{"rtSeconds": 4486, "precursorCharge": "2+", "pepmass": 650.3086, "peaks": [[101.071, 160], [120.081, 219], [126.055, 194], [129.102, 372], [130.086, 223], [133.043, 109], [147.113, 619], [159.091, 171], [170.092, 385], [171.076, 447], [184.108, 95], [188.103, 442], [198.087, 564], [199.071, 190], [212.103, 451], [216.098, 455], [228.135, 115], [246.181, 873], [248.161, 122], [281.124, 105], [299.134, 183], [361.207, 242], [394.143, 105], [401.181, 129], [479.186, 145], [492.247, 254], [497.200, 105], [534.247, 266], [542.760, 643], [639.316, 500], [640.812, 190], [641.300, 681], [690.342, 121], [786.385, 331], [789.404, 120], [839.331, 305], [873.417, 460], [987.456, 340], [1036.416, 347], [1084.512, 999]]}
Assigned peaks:
147.113 → y1
246.181 → y2
361.207 → y3
492.247 → y4
639.316 → y5
786.385 → y6
873.417 → y7
987.456 → y8
1084.512 → y9
542.760 → y9^2
216.098 → b2
129.102 → y1-18
130.086 → y1-17
534.247 → y9-17^2
198.087 → b2-18
199.071 → b2-17
497.200 → b5-17
1036.416 → b9-18
101.071 → a1
188.103 → a2
641.300 → parent-18^2
184.108 → int PN-28
212.103 → int PN
281.124 → int SPN-18
299.134 → int SPN
394.143 → int FMD
120.081 → immonium F
Proposed sequence: QSPNSFFMDVK
Conf.: secure, 99%
Other possibilities: none close
Mods: none | Chemical formula: C58H86N14O18S | Error: +4.7 ppm | Explained intensity: 80% | Bond coverage: 9 of 10 | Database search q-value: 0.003 | Taxon: Marchantia polymorpha

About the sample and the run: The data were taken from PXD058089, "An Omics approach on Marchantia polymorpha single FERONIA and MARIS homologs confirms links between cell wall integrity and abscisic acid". The sample is from Marchantia polymorpha. Conditions of this sample: run type: fraction series; material: thallus with rhizoids; pooled conditions: Tak-1, Tak-2, Mpfer-1, Mpmri-1; extract: strong cation exchange fractionation; fraction: SCX fraction 5. enzyme=trypsin. Mass spectrometer Q Exactive Plus, fragmentation HCD.